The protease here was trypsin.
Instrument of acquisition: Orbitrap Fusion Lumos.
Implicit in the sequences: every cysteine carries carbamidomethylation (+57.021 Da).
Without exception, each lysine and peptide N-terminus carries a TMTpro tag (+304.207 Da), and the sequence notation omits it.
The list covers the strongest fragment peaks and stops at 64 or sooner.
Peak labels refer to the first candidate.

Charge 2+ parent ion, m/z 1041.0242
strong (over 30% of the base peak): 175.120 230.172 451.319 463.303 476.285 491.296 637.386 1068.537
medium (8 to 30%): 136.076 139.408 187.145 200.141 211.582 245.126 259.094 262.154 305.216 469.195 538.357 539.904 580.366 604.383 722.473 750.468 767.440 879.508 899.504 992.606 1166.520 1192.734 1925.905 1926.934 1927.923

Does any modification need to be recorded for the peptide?
No, nothing to report.

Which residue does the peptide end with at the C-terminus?
The residue is arginine (R).

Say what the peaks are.
ion	m/z
y1 +R	175.120
y2 +S	262.154
y4 +TL	476.285
y9	1068.537
b1 +W	491.296
b2 +L	604.383
b3 +Y	767.440
y2-NH3	245.126
a1	463.303
imm(Y)	136.076
tag ion	305.216

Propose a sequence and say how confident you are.
WLYMDSNYLDTLSR
How sure: very high
Lower-ranked matches: none in contention

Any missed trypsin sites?
Zero.

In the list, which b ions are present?
b1, b2 and b3.

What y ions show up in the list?
y1, y2, y4 and y9.